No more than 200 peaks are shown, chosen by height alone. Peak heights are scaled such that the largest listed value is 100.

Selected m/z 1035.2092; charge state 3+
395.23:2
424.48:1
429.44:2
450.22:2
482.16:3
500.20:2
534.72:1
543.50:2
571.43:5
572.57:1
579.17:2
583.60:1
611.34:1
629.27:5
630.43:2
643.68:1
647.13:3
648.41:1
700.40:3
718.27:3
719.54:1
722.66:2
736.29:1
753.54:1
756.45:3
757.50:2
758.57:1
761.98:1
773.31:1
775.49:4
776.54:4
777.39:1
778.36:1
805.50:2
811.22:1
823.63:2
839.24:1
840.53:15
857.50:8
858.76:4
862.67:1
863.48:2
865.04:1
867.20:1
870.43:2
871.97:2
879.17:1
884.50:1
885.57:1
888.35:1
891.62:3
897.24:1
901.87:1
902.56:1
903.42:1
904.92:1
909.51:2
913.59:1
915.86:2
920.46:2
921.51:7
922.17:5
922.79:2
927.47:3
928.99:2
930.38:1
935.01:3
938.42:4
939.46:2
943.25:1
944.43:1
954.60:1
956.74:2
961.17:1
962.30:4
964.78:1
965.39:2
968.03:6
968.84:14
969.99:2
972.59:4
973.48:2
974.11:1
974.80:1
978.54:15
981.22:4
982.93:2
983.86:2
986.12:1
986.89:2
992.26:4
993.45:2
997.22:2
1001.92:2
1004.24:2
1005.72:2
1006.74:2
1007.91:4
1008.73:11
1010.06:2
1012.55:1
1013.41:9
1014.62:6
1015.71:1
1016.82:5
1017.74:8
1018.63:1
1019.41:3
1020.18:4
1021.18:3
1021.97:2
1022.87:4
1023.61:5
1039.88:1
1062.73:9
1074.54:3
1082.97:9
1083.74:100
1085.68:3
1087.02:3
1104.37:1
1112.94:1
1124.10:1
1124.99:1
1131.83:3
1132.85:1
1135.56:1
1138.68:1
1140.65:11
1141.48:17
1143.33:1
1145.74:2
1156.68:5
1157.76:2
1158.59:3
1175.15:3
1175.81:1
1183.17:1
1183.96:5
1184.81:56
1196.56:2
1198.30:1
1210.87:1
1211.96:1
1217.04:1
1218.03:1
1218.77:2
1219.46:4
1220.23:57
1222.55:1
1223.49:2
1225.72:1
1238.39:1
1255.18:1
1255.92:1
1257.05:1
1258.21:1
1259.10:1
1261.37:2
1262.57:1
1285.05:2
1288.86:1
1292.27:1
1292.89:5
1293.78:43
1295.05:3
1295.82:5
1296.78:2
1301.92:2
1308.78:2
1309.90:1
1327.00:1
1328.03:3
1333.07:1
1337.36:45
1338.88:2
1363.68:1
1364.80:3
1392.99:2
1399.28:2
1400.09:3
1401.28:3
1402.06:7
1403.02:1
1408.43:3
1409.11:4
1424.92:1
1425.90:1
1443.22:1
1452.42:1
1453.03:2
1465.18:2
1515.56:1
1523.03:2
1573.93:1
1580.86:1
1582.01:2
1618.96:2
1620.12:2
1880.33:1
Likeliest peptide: EATESFASDPILYRPVAVALDTK[+58.0055]GPEIR
Probability correct: 0.70
Peak annotations: y19^2 (1083.74), y22^2 (1220.23), y21^2 (1184.81), y24^2 (1337.36), y23^2 (1293.78), y20^2 (1141.48), y17^2 (978.54), y15^2 or y7-18 (840.53), y26^3 (968.84), y10-17 (1140.65), y16^2 (922.17), y5 (571.43), b24^2 (1295.82), b9 (938.42), b7-18 (718.27), b9-18 (920.46), b5-18 (500.20), b9 isotope (939.46), y5 isotope (572.57)

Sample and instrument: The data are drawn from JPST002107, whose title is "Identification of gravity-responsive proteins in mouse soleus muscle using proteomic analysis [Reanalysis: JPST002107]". The sample was obtained from Mus musculus. Cleaved with trypsin. Tandem mass spectra were obtained on LTQ Orbitrap Elite by means of CID fragmentation. MS2 resolution: low (0.5 m/z tolerance).